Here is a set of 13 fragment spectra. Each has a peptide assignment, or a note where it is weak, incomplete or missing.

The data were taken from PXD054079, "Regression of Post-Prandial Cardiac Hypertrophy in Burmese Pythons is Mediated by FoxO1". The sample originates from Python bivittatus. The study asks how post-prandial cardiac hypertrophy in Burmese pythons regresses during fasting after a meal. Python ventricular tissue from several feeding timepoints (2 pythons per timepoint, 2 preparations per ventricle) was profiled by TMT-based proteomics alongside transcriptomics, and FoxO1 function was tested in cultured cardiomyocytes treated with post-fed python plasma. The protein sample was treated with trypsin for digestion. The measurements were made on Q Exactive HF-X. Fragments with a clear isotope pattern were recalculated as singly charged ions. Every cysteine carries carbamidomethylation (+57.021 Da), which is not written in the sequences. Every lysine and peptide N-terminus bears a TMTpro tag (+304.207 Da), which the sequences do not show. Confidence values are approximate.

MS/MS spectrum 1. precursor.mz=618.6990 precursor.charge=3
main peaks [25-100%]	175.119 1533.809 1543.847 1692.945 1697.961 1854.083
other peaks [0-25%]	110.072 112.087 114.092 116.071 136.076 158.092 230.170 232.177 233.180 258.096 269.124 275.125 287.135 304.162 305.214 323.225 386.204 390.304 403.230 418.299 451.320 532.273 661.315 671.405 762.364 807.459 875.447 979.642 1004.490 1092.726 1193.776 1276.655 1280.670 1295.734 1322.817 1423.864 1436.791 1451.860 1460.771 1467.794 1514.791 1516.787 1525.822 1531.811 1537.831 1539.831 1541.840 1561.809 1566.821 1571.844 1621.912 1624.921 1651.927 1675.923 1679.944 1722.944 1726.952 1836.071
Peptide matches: {"IKEITEEVER": "99%"}
Error: -0.2 ppm
Matched intensity: 36%
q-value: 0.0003
Organism: Python bivittatus
Observed mass: 1853.075 Da
Interpreted peaks: 112.087 is imm R-NH3, 158.092 is y1-NH3, 175.119 is y1, 287.135 is y2-NH3, 304.162 is y2, 305.214 is tag ion, 386.204 is y3-NH3, 390.304 is a1, 403.230 is y3, 418.299 is b1, 532.273 is y4, 661.315 is y5, 762.364 is y6, 875.447 is y7, 979.642 is b3, 1004.490 is y8, 1092.726 is b4, 1193.776 is b5, 1322.817 is b6, 1423.864 is a7, 1436.791 is y9, 1451.860 is b7, 1854.083 is prec

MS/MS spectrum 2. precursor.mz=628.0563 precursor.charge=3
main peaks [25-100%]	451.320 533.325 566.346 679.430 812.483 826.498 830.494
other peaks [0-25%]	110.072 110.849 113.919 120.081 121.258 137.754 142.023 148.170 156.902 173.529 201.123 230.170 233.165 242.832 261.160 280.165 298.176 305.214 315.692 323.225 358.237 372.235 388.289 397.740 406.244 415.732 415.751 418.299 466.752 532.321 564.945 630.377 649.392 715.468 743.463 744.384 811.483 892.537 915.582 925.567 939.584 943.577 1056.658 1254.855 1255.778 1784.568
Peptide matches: {"LDPISLLFLDK": "99%"}
Error: -0.1 ppm
Matched intensity: 86%
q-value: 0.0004
Organism: Python bivittatus
Observed mass: 1881.147 Da
Interpreted peaks: 120.081 is imm F, 201.123 is int. IS, 233.165 is int. LF-CO, 261.160 is int. LF, 280.165 is int. PIS-H2O, 298.176 is int. PIS, 305.214 is tag ion, 418.299 is b1, 451.320 is y1, 533.325 is b2, 566.346 is y2, 630.377 is b3, 679.430 is y3, 715.468 is a4, 743.463 is b4, 812.483 is b5-H2O, 826.498 is y4, 830.494 is b5, 915.582 is a6, 925.567 is b6-H2O, 939.584 is y5, 943.577 is b6, 1056.658 is b7

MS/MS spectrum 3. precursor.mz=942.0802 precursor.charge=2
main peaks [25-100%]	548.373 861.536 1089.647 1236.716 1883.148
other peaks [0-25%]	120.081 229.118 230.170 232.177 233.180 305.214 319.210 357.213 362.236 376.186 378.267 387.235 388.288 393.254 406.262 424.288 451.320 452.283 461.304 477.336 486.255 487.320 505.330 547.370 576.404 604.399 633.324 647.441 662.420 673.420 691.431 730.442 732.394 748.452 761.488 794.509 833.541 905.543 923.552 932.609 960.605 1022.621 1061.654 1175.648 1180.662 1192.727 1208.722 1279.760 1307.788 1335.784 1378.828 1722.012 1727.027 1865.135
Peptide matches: {"TVVSGLVEFVPK": "99%"}
Error: +1.8 ppm
Matched intensity: 86%
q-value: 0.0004
Organism: Python bivittatus
Observed mass: 1882.146 Da
Interpreted peaks: 120.081 is imm F, 229.118 is int. VE, 305.214 is tag ion, 357.213 is int. VSGL, 376.186 is int. VEF, 378.267 is a1, 406.262 is b1, 451.320 is y1, 477.336 is a2, 487.320 is b2-H2O, 505.330 is b2, 548.373 is y2, 576.404 is a3, 604.399 is b3, 647.441 is y3, 673.420 is b4-H2O, 691.431 is b4, 730.442 is b5-H2O, 748.452 is b5, 794.509 is y4, 833.541 is a6, 861.536 is b6, 905.543 is y5-H2O, 923.552 is y5, 932.609 is a7, 960.605 is b7, 1022.621 is y6, 1061.654 is a8, 1089.647 is b8, 1192.727 is y8, 1208.722 is a9, 1236.716 is b9, 1279.760 is y9, 1307.788 is a10, 1335.784 is b10, 1378.828 is y10, 1883.148 is prec

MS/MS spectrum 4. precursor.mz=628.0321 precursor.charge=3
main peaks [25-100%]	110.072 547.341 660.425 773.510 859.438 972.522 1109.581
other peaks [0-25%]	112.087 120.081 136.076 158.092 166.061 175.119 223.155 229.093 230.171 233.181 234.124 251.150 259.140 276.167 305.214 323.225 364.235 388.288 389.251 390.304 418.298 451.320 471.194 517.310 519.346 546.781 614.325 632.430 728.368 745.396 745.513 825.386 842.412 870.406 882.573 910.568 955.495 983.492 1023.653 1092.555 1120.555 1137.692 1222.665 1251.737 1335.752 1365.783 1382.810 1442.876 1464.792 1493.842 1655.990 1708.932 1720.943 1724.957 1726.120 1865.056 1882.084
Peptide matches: {"LEILHLNNNQLTR": "99%"}
Error: -0.6 ppm
Matched intensity: 89%
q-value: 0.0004
Organism: Python bivittatus
Observed mass: 1881.074 Da
Interpreted peaks: 110.072 is imm H, 112.087 is imm R-NH3, 158.092 is y1-NH3, 175.119 is y1, 223.155 is int. LH-CO, 229.093 is int. NN, 251.150 is int. LH, 259.140 is y2-NH3, 276.167 is y2, 305.214 is tag ion, 364.235 is int. ILH, 389.251 is y3, 390.304 is a1, 418.298 is b1, 471.194 is int. NNNQ, 517.310 is y4, 519.346 is a2, 546.781 is y9-NH3^2+, 547.341 is b2, 614.325 is y5-NH3, 632.430 is a3, 660.425 is b3, 728.368 is y6-NH3, 745.396 is y6, 745.513 is a4, 773.510 is b4, 842.412 is y7-NH3, 859.438 is y7, 882.573 is a5, 910.568 is b5, 955.495 is y8-NH3, 972.522 is y8, 1023.653 is b6, 1092.555 is y9-NH3, 1109.581 is y9, 1137.692 is b7, 1222.665 is y10, 1251.737 is b8, 1335.752 is y11, 1365.783 is b9, 1464.792 is y12, 1493.842 is b10, 1882.084 is prec

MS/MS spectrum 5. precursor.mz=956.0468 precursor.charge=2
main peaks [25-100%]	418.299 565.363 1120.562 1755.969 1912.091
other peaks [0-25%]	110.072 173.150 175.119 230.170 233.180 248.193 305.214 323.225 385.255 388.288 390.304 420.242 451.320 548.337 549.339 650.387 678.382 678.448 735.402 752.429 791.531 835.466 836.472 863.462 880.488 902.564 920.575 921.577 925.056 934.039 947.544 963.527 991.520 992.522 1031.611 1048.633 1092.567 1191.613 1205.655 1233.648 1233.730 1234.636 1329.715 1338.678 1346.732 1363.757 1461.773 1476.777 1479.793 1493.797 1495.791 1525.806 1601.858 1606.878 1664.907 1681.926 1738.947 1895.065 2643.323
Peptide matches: {"IMEGQQELLNK": "99%"}
Error: -0.1 ppm
Matched intensity: 47%
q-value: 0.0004
Organism: Python bivittatus
Observed mass: 1910.079 Da
Interpreted peaks: 305.214 is tag ion, 390.304 is a1, 418.299 is b1, 451.320 is y1, 548.337 is y2-NH3, 549.339 is b2, 565.363 is y2, 650.387 is a3, 678.382 is b3, 678.448 is y3, 735.402 is b4, 791.531 is y4, 835.466 is a5, 863.462 is b5, 902.564 is y5-H2O, 920.575 is y5, 921.577 is y5 isotope, 963.527 is a6, 991.520 is b6, 1031.611 is y6-NH3, 1048.633 is y6, 1092.567 is a7, 1120.562 is b7, 1205.655 is a8, 1233.648 is b8, 1329.715 is b9-NH3, 1346.732 is b9, 1476.777 is y10-NH3, 1493.797 is y10

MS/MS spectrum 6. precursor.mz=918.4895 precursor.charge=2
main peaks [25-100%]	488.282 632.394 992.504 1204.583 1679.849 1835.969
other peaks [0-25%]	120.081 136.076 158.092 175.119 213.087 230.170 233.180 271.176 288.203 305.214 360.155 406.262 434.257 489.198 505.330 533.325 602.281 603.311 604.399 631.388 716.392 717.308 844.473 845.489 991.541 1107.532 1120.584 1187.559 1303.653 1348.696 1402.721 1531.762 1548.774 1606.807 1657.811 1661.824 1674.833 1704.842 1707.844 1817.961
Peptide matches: {"EVVPDFELDAELR": "99%"}
Error: +0.4 ppm
Matched intensity: 73%
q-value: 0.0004
Organism: Python bivittatus
Observed mass: 1834.964 Da
Interpreted peaks: 120.081 is imm F, 158.092 is y1-NH3, 175.119 is y1, 213.087 is int. PD, 271.176 is y2-NH3, 288.203 is y2, 305.214 is tag ion, 360.155 is int. PDF, 406.262 is a1, 434.257 is b1, 488.282 is y4, 489.198 is int. PDFE, 505.330 is a2, 533.325 is b2, 602.281 is int. PDFEL, 603.311 is y5, 604.399 is a3, 632.394 is b3, 716.392 is y6, 717.308 is int. PDFELD, 844.473 is b5, 991.541 is b6, 992.504 is y8, 1107.532 is y9, 1120.584 is b7, 1187.559 is y10-NH3, 1204.583 is y10, 1303.653 is y11, 1348.696 is b9, 1402.721 is y12, 1548.774 is b11, 1835.969 is prec

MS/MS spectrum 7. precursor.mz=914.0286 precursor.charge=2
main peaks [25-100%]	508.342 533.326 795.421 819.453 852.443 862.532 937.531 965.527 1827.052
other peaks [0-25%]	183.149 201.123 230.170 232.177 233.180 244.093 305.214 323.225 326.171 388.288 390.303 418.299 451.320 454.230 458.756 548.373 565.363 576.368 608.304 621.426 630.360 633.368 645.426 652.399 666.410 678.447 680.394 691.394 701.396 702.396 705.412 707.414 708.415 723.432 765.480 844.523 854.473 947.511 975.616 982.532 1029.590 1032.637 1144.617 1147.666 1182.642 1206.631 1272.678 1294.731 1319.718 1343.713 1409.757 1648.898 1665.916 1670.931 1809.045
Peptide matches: {"LDFDGIPSGIGK": "99%"}
Error: -0.5 ppm
Matched intensity: 65%
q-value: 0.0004
Organism: Python bivittatus
Observed mass: 1826.043 Da
Interpreted peaks: 305.214 is tag ion, 390.303 is a1, 418.299 is b1, 451.320 is y1, 508.342 is y2, 533.326 is b2, 621.426 is y3, 652.399 is a3, 678.447 is y4, 680.394 is b3, 765.480 is y5, 795.421 is b4, 844.523 is y6-H2O, 852.443 is b5, 862.532 is y6, 937.531 is a6, 947.511 is b6-H2O, 965.527 is b6, 975.616 is y7, 1032.637 is y8, 1147.666 is y9, 1206.631 is b9, 1294.731 is y10, 1319.718 is b10, 1409.757 is y11, 1827.052 is prec

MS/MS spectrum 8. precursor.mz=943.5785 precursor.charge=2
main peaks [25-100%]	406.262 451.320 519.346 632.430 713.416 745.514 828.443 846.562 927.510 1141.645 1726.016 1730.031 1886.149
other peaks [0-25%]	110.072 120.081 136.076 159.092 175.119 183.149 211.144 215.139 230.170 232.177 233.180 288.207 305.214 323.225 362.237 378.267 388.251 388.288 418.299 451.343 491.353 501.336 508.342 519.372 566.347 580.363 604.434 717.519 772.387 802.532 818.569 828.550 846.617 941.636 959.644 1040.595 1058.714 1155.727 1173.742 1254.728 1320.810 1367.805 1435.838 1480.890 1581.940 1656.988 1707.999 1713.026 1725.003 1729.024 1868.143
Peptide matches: {"TLLLTIVDFDK": "99%"}
Error: +0.2 ppm
Matched intensity: 76%
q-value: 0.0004
Organism: Python bivittatus
Observed mass: 1885.142 Da
Interpreted peaks: 120.081 is imm F, 215.139 is int. LT, 305.214 is tag ion, 378.267 is a1, 406.262 is b1, 451.320 is y1, 491.353 is a2, 501.336 is b2-H2O, 519.346 is b2, 566.347 is y2, 604.434 is a3, 632.430 is b3, 713.416 is y3, 717.519 is a4, 745.514 is b4, 818.569 is a5, 828.443 is y4, 828.550 is b5-H2O, 846.562 is b5, 927.510 is y5, 941.636 is b6-H2O, 959.644 is b6, 1040.595 is y6, 1058.714 is b7, 1141.645 is y7, 1155.727 is b8-H2O, 1173.742 is b8, 1254.728 is y8, 1320.810 is b9, 1367.805 is y9, 1435.838 is b10, 1480.890 is y10, 1886.149 is prec

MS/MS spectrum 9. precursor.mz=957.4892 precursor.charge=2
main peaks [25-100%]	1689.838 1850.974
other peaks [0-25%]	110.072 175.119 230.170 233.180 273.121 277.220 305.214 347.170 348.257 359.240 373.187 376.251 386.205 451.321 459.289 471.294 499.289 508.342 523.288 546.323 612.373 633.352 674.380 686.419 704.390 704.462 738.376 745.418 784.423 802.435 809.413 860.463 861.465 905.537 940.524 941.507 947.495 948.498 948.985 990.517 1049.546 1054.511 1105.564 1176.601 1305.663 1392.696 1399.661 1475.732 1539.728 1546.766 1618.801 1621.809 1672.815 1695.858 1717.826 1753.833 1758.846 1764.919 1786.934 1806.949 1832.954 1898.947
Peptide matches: {"AM(+15.99)SQAGTSPFQEAIR": "99%"}
Error: +0.0 ppm
Matched intensity: 21%
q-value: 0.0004
Organism: Python bivittatus
Observed mass: 1912.964 Da
Interpreted peaks: 175.119 is y1, 305.214 is tag ion, 348.257 is a1, 359.240 is y3, 376.251 is b1, 459.289 is b2-CH4SO, 523.288 is b2, 546.323 is b3-CH4SO, 674.380 is b4-CH4SO, 738.376 is b4, 745.418 is b5-CH4SO, 802.435 is b6-CH4SO, 809.413 is b5, 860.463 is y7, 947.495 is y8, 948.985 is prec-NH3^2+, 990.517 is b8-CH4SO, 1054.511 is b8, 1105.564 is y10, 1176.601 is y11

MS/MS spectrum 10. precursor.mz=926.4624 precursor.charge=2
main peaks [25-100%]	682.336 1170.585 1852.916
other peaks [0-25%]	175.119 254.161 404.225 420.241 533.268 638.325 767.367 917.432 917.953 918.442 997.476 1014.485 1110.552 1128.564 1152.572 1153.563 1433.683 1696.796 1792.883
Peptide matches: {"DFDPRPSAEESAAR": "90%"}
Error: +1.0 ppm
Matched intensity: 73%
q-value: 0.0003
Organism: Python bivittatus
Observed mass: 1850.910 Da
Interpreted peaks: 175.119 is y1, 254.161 is int. PR, 404.225 is y4, 420.241 is b1, 533.268 is y5, 638.325 is int. PRPSAE, 682.336 is b3, 917.432 is y9, 917.953 is prec-NH3^2+, 1152.572 is y11-H2O, 1153.563 is y11-NH3, 1170.585 is y11

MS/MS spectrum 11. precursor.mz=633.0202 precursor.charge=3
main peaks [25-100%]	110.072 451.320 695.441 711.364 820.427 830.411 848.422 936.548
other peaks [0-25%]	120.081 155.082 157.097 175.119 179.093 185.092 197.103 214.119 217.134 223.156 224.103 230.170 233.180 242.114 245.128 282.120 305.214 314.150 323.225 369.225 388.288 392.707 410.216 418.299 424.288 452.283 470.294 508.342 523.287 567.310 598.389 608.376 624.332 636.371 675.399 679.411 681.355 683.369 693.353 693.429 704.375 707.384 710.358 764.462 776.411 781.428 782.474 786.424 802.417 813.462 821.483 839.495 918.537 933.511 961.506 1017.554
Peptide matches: unassigned
Observed mass: 1896.039 Da

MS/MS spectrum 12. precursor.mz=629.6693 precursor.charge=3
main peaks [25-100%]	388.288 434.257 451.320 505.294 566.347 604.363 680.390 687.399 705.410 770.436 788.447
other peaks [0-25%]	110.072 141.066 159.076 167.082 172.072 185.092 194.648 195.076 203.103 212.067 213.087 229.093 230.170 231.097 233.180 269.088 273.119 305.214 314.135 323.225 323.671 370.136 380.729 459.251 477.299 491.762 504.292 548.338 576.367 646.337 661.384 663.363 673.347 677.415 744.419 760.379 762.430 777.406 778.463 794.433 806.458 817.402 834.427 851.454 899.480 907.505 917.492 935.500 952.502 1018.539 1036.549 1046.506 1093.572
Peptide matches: {"EAVTTETGNNDK": "99%"}
Error: -0.9 ppm
Matched intensity: 81%
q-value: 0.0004
Organism: Python bivittatus
Observed mass: 1885.986 Da
Interpreted peaks: 141.066 is int. TG-H2O, 159.076 is int. TG, 172.072 is int. GN, 185.092 is int. TT-H2O, 203.103 is int. TT, 213.087 is int. TE-H2O, 229.093 is int. NN, 231.097 is int. TE, 273.119 is int. TGN, 305.214 is tag ion, 434.257 is b1, 451.320 is y1, 477.299 is a2, 505.294 is b2, 548.338 is y2-H2O, 566.347 is y2, 576.367 is a3, 604.363 is b3, 663.363 is y3-NH3, 677.415 is a4, 680.390 is y3, 687.399 is b4-H2O, 705.410 is b4, 777.406 is y4-NH3, 778.463 is a5, 788.447 is b5-H2O, 794.433 is y4, 806.458 is b5, 834.427 is y5-NH3, 851.454 is y5, 907.505 is a6, 917.492 is b6-H2O, 935.500 is b6, 952.502 is y6, 1018.539 is b7-H2O, 1036.549 is b7, 1093.572 is b8

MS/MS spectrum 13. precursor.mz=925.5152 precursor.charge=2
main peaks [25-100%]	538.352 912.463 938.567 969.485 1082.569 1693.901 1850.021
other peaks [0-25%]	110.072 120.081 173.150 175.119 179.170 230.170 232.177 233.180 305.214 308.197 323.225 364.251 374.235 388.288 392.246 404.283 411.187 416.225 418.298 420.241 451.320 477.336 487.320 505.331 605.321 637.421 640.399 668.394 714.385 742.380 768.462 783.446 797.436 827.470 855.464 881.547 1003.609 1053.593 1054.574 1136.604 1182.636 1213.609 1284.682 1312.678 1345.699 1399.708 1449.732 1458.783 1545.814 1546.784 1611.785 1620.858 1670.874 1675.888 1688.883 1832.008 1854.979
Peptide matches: {"SIYEDGIMVSK": "99%"}
Error: +0.3 ppm
Matched intensity: 66%
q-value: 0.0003
Organism: Python bivittatus
Observed mass: 1849.016 Da
Interpreted peaks: 305.214 is tag ion, 364.251 is a1, 392.246 is b1, 451.320 is y1, 477.336 is a2, 487.320 is b2-H2O, 505.331 is b2, 538.352 is y2, 637.421 is y3, 640.399 is a3, 668.394 is b3, 768.462 is y4, 797.436 is b4, 881.547 is y5, 912.463 is b5, 938.567 is y6, 969.485 is b6, 1053.593 is y7, 1054.574 is a7, 1082.569 is b7, 1182.636 is y8, 1213.609 is b8, 1284.682 is a9, 1312.678 is b9, 1345.699 is y9, 1399.708 is b10, 1458.783 is y10, 1850.021 is prec